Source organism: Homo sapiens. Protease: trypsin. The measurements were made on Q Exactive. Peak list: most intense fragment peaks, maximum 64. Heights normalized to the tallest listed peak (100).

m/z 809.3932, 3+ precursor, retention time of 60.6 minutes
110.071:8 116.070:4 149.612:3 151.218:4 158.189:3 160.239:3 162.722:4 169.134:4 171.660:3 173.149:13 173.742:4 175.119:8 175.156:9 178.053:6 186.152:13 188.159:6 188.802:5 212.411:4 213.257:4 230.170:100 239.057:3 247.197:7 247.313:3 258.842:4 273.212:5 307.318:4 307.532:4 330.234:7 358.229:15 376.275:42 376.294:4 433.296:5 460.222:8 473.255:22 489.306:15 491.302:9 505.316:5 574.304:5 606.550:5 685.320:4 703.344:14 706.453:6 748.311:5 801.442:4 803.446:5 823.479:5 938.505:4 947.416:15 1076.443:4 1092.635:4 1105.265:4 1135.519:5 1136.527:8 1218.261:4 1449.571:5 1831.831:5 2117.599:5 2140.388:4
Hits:
* (tmt)-QDTEEDEEEDEK(tmt)DK(tmt): very strong, 99%
Modified residues: a TMT 6/10/11-plex tag on the N-terminus, a TMT 6/10/11-plex tag on K12 and a TMT 6/10/11-plex tag on K14 | Precursor error: -0.5 ppm | Share of listed intensity explained: 52% | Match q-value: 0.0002 | Precursor neutral mass: 2425.158 Da | Residues whose order the peaks leave open: E5-D6, E11-K12
Fragment matches:
110.071 8 ?
116.070 4 ?
149.612 3 ?
151.218 4 ?
158.189 3 ?
160.239 3 ?
162.722 4 ?
169.134 4 ?
171.660 3 ?
173.149 13 ?
173.742 4 ?
175.119 8 ?
175.156 9 ?
178.053 6 ?
186.152 13 ?
188.159 6 ?
188.802 5 ?
212.411 4 ?
213.257 4 ?
230.170 100 intact tag
239.057 3 ?
247.197 7 ?
247.313 3 ?
258.842 4 ?
273.212 5 ?
307.318 4 ?
307.532 4 ?
330.234 7 a1
358.229 15 b1
376.275 42 y1
376.294 4 ?
433.296 5 ?
460.222 8 ?
473.255 22 b2
489.306 15 y4 2+
491.302 9 y2
505.316 5 ?
574.304 5 b3
606.550 5 ?
685.320 4 ?
703.344 14 b4
706.453 6 ?
748.311 5 ?
801.442 4 ?
803.446 5 ?
823.479 5 ?
938.505 4 ?
947.416 15 b6
1076.443 4 ?
1092.635 4 y5
1105.265 4 ?
1135.519 5 ?
1136.527 8 ?
1218.261 4 ?
1449.571 5 b10
1831.831 5 ?
2117.599 5 ?
2140.388 4 ?